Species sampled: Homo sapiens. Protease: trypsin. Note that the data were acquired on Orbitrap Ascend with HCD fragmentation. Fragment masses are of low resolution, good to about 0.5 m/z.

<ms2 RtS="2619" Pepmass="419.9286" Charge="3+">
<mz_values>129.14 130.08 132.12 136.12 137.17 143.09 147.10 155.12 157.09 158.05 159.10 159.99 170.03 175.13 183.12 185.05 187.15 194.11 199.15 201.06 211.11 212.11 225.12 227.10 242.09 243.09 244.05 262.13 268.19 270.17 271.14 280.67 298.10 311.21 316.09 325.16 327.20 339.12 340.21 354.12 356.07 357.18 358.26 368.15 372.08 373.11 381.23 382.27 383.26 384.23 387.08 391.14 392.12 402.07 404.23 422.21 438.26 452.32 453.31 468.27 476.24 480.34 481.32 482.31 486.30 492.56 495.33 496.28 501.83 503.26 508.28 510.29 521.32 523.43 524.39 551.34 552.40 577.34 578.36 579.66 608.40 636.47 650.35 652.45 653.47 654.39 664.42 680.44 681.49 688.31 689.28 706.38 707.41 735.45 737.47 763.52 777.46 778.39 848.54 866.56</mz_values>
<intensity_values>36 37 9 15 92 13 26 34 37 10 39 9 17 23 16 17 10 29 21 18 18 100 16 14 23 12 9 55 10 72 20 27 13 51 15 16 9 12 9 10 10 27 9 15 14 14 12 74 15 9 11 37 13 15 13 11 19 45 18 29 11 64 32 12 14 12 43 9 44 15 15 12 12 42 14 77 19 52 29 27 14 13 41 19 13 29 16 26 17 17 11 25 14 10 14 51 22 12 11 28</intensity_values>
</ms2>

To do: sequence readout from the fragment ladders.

Precursor m/z = 419.9286, charge = 3+, neutral mass = 1256.764 Da.

y series | from C-terminus | start H2O + H+ (19.018):
y? 155.12: +136.10 = an unassigned stretch
y? 212.11: +56.99 = G
y? 311.21: +99.10 = V
y? 382.27: +71.06 = A
y? 495.33: +113.06 = L/I
y? 608.40: +113.07 = L/I
y? 737.47: +129.07 = E
y? 866.56: +129.09 = E
Gap from the last y ion to MH+: 391.21 = an unassigned stretch

b ions, from the N-terminus, starting at a proton (1.007):
b? 157.09: +156.08 = tentatively R, or G + V, order unknown
b? 521.32: +364.23 = an unassigned stretch
b? 650.35: +129.03 = E
b? 763.52: +113.17 = L/I

Given the precursor mass, the b ion at 157.09 and the y ion at 866.56 break bonds that are 235.13 apart: an unassigned stretch

What the steps support is {156.08}{235.13}EELLAVG{136.10}; they leave the rest open. Leu and Ile weigh the same, so both are written L.

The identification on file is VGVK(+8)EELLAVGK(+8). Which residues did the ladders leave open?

156.08: VG, 156.090 by calculation
235.13: VK(+8), 235.178 by calculation
136.10: K(+8), 136.109 by calculation
Peptide mass: 1256.767 Da (calculated).

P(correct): 99%
Fragment annotation:
ion	m/z
a2	129.14
y1-H2O	137.17
y1	155.12
b2	157.09
y2-H2O	194.11
y2	212.11
y3	311.21
y4	382.27
y4 M+1	383.26
y5	495.33
y5 M+1	496.28
y9^2	501.83
b5-H2O	503.26
b5	521.32
y10^2	551.34
y6	608.40
b6	650.35
y7	737.47
b7	763.52
y8	866.56